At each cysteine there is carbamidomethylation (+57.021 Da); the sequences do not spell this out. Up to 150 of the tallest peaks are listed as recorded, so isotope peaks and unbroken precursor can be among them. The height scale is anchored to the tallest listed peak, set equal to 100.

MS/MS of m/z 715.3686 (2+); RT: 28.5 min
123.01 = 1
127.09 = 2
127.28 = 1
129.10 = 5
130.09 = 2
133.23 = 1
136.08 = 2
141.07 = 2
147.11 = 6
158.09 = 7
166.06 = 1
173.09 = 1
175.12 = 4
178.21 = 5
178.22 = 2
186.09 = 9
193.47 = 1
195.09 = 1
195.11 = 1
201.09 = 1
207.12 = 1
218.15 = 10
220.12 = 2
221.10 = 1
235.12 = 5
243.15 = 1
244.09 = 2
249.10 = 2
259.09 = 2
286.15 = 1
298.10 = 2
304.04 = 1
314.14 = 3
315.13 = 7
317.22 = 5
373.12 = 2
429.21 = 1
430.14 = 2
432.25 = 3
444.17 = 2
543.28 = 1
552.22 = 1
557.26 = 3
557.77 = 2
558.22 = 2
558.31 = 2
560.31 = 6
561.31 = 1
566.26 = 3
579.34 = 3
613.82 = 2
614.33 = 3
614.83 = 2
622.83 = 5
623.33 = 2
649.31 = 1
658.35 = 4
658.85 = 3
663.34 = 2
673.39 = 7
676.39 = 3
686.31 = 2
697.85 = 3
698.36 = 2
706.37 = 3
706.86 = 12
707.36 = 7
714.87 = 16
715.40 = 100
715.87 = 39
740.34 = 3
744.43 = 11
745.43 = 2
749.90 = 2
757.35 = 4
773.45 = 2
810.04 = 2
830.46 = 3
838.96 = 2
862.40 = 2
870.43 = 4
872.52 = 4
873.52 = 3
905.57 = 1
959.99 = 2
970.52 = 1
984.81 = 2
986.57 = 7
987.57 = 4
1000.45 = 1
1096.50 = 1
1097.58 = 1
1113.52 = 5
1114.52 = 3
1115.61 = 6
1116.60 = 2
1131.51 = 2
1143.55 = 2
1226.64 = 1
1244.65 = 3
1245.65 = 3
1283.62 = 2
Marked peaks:
mz,ion
147.11,y1
218.15,y2
317.22,y3
432.25,y4
560.31,y5
673.39,y6
744.43,y7
872.52,y8
986.57,y9
1115.61,y10
558.31,y10(2+)
1244.65,y11
622.83,y11(2+)
658.35,y12(2+)
186.09,b2
315.13,b3
444.17,b4
558.22,b5
686.31,b6
757.35,b7
870.43,b8
1113.52,b10
557.26,b10(2+)
1283.62,b12
129.10,y1-H2O
130.09,y1-NH3
543.28,y5-NH3
1226.64,y11-H2O
613.82,y11-H2O(2+)
298.10,b3-NH3
1096.50,b10-NH3
158.09,a2
706.37,precursor-H2O(2+)
706.86,precursor-NH3(2+)
173.09,AE-CO internal
201.09,AE internal
243.15,NK internal
244.09,EN internal
259.09,EE internal
557.77,b10(2+) 13C
561.31,y5 13C
623.33,y11(2+) 13C
658.85,y12(2+) 13C
707.36,precursor-NH3(2+) 13C
745.43,y7 13C
987.57,y9 13C
1114.52,b10 13C
1116.60,y10 13C
1245.65,y11 13C
Sequences that fit:
* NAEENKAIQDVAK (prob. 99%)
Calculated mass: 1428.7209 Da; Intensity explained: 43%; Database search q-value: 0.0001; Measured neutral mass: 1428.723 Da; Stretches of unproven order: none

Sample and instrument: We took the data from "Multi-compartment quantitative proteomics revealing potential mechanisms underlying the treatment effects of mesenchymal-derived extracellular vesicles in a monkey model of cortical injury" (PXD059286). Derived from Macaca mulatta. Experimental condition: material: depleted plasma; health: cortical injury of primary motor cortex; time: 14 days after injury (before second infusion). Cleaved with trypsin. Fragment spectra were generated by HCD and measured on Orbitrap Fusion Lumos.